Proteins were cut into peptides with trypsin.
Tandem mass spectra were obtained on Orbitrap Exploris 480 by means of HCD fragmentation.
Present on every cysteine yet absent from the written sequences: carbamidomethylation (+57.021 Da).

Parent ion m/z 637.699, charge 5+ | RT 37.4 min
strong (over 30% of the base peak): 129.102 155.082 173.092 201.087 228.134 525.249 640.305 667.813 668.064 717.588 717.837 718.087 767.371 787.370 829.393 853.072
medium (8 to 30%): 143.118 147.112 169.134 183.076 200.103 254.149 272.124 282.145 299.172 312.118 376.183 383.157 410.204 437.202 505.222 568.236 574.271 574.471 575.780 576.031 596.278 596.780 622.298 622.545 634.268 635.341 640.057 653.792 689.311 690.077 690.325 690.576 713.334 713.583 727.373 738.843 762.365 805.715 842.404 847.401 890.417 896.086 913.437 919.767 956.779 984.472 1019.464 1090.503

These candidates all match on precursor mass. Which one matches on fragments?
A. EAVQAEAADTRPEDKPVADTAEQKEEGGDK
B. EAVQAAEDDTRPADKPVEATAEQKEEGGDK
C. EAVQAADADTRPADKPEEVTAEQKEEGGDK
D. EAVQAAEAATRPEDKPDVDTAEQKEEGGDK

Candidate A.

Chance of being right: 0.90
Peak labels: 201.09 b2, 853.07 y24^3+, 173.09 a2, 829.39 y23^3+, 787.37 y15^2+, 767.37 y21^3+, 525.25 y15^3+, 228.13 int(VQ), 129.10 y1-18, 183.08 b2-18, 896.09 y25^3+, 282.15 b3-18, 805.72 y22^3+, 689.31 y13^2+, 919.77 y26^3+, 890.42 y8, 634.27 y6, 738.84 y14^2+, 762.37 y7, 376.18 y4, 299.17 int(AVQ), 147.11 y1, 437.20 y8-17^2+, 596.78 y11^2+ iso1, 596.28 y11^2+, 653.79 y12^2+, 1019.46 y9, 505.22 y5, 410.20 b4-18, 200.10 int(QA), 272.12 int(AEA), 1090.50 y10